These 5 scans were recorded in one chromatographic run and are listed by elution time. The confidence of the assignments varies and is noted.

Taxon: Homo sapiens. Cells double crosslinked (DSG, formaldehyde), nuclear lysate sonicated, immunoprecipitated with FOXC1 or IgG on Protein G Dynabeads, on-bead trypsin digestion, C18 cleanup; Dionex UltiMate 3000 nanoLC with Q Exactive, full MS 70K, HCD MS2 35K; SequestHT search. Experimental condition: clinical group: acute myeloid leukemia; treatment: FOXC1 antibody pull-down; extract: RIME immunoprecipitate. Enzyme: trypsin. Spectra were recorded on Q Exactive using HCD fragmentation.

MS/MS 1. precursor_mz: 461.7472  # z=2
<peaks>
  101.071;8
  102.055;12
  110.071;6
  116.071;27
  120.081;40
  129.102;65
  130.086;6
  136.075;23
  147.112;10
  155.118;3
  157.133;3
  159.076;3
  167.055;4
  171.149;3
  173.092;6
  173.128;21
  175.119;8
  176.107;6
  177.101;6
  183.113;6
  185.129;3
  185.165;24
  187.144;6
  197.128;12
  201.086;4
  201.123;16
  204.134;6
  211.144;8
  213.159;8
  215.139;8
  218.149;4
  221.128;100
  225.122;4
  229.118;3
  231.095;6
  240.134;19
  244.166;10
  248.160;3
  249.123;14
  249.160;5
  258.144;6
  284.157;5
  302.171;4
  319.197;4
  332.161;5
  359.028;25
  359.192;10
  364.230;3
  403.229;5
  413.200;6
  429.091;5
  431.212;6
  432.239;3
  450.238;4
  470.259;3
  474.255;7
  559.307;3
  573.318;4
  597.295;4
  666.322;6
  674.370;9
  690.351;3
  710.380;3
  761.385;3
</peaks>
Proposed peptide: TFTVTEKP
Est. probability: 70%
Next best: another sequence or form (30%)
Annotated peaks:
ion	m/z
E immonium	102.06
y1	116.07
F immonium	120.08
a2	221.13
y4-NH3(2+)	229.12
y2	244.17
b2	249.12
TVT-H2O internal	284.16
TVT internal	302.17
b3-H2O	332.16
TEK internal	359.19
TVTE internal	431.21
y4	474.26
y5	573.32
y6	674.37

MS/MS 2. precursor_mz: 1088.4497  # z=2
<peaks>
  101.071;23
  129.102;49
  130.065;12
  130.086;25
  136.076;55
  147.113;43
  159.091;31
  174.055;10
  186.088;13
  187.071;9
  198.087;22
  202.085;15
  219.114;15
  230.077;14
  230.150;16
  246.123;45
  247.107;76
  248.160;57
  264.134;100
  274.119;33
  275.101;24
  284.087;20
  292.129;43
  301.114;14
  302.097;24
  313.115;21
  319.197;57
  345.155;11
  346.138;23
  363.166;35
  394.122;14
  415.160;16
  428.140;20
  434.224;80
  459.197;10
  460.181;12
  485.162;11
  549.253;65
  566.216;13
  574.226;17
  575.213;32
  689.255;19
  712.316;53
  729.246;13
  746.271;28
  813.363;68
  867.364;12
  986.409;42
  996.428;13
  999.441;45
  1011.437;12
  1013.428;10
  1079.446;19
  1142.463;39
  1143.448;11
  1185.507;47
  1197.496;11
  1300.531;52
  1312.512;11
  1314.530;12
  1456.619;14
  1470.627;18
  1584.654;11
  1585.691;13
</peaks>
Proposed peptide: no confident match

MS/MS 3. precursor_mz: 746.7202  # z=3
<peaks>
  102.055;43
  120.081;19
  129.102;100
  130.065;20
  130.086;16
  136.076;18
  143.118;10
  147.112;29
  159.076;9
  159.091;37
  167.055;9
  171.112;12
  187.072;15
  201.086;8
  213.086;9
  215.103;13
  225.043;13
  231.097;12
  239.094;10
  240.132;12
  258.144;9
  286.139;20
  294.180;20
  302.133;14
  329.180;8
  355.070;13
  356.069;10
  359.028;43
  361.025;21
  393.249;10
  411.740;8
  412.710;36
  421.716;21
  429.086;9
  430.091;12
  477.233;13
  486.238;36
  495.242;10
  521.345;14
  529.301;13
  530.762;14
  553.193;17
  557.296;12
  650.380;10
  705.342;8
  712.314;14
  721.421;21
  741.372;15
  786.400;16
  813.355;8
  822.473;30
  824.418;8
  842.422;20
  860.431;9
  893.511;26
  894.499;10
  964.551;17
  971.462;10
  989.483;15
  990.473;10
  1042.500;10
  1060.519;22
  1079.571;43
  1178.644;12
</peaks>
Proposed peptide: TLKGET[+27.9949]TTEAVDAATAEKVFK
Est. probability: 20%
Next best: TLKGETT[+27.9949]TEAVDAATAEKVFK (20%); [+27.9949]-TLKGETTTEAVDAATAEKVFK (20%); T[+27.9949]LKGETTTEAVDAATAEKVFK (15%); another sequence or form (25%)
Annotated peaks, taking the likeliest candidate:
ion	m/z
E immonium	102.06
F immonium	120.08
y1-H2O	129.10
y1-NH3	130.09
AV-CO internal	143.12
y1	147.11
GE-CO internal	159.08
AV internal	171.11
GE internal	187.07
EA internal	201.09
T[+27.9949]T-H2O internal	213.09
VD internal	215.10
T[+27.9949]T internal	231.10
EK internal	258.14
AVD internal	286.14
y2	294.18
TEA internal	302.13
AEK internal	329.18
y3	393.25
y7(2+)	411.74
b8-H2O(2+)	421.72
b9-H2O(2+)	486.24
b9(2+)	495.24
y4	521.35
b5	529.30
b10(2+)	530.76
y5	650.38
y6	721.42
b7-H2O	741.37
y7	822.47
b8-H2O	842.42
b8	860.43
y8	893.51
y9	964.55
b9-H2O	971.46
b9	989.48
b10-H2O	1042.50
b10	1060.52
y10	1079.57
y11	1178.64

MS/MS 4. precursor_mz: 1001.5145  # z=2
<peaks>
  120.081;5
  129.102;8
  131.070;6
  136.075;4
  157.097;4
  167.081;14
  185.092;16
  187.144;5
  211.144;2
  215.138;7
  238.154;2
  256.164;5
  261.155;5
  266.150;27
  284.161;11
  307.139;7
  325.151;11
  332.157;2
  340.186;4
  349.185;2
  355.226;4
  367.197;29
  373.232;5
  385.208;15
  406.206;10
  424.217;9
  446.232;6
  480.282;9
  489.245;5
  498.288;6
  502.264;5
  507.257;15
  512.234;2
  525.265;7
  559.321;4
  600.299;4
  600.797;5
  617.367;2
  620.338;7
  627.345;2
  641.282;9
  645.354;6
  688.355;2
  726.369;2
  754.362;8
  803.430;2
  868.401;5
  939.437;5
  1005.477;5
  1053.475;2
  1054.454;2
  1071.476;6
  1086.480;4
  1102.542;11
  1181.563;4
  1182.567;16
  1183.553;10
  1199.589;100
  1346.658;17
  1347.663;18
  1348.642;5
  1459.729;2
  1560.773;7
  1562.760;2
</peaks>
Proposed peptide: AAP[+15.9949]SVTLFPPSSEELQANK
Est. probability: 40%
Next best: another sequence or form (60%)
Annotated peaks:
ion	m/z
F immonium	120.08
y1-H2O	129.10
y2	261.16
b4-H2O	325.15
b5-H2O	424.22
b6-H2O	525.27
y11(2+)	600.30
y11(2+) isotope	600.80
b8	803.43
y9	1005.48
y10	1102.54
y11-H2O	1181.56
y11-NH3	1182.57
y11	1199.59
y12	1346.66
y12 isotope	1347.66
y13	1459.73
y14	1560.77

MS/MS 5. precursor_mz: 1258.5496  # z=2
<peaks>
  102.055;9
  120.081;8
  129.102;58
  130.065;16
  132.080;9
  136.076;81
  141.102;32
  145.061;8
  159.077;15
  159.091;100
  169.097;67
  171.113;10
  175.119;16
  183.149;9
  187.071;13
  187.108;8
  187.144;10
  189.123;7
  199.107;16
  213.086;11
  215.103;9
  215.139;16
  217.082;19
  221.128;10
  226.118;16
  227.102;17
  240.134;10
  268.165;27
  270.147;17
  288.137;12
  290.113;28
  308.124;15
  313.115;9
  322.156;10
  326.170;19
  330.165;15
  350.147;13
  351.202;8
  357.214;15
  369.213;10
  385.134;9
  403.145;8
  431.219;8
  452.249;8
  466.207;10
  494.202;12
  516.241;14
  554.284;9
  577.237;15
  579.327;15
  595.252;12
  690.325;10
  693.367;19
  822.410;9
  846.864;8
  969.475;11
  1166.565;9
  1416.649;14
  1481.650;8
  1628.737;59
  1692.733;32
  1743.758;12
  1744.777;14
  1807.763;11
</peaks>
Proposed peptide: GSYWTLDPDSYNM[+15.9949]FENGSFLR isolated at M+1
Est. probability: 85%
Next best: GSYWTLDP[+15.9949]DSYNMFENGSFLR isolated at M+1 (15%)
Molecular formula: C113H155N27O37S
Intensity explained: 50%
Bonds covered: 11 of 20
Annotated peaks, taking the likeliest candidate:
ion	m/z
E immonium	102.06
F immonium	120.08
Y immonium	136.08
b2	145.06
W immonium	159.09
y1	175.12
b3-H2O	290.11
b3	308.12
LDP internal	326.17
TLD internal	330.17
a4	466.21
b4	494.20
WTLD internal	516.24
b5-H2O	577.24
y5	579.33
b5	595.25
b6-H2O	690.33
y6	693.37
y7	822.41
y14(2+)	846.86
y8	969.48
y10-CH4SO	1166.57
y12-CH4SO	1416.65
y14-CH4SO	1628.74
y14	1692.73
y15-CH4SO	1743.76
y15	1807.76